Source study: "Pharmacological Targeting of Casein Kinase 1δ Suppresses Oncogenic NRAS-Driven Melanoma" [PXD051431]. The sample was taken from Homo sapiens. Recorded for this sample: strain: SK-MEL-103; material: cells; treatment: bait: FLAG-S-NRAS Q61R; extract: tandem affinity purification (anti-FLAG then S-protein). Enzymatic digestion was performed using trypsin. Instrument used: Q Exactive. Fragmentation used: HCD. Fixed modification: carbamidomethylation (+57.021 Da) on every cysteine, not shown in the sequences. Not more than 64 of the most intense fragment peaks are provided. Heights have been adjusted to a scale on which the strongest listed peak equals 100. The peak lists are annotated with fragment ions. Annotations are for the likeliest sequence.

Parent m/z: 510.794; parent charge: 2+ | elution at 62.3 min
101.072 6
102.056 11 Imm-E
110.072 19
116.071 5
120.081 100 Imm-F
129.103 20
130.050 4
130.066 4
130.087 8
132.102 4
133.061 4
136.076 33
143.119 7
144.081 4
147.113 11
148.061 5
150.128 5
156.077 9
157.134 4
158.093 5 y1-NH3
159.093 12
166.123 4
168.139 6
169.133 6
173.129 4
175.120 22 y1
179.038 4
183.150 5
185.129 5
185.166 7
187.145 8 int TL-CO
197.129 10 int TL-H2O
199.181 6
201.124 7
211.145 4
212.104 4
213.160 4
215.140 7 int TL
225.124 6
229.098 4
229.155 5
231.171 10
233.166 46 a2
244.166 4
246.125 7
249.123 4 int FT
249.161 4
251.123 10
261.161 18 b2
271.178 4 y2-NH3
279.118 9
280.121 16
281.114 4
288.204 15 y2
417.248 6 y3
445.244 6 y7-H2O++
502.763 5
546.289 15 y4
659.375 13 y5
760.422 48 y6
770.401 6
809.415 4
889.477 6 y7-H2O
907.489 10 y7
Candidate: LFTLEELR 99%
Elemental formula: C47H77N11O14
Monoisotopic mass: 1019.5651 Da
Share of listed intensity explained: 52%
Bond coverage: 7 of 7
Source protein: Unconventional myosin-Id (MYO1D, O94832)
Protein positions: 687-694
Species: Homo sapiens
Residues whose order the peaks leave open: none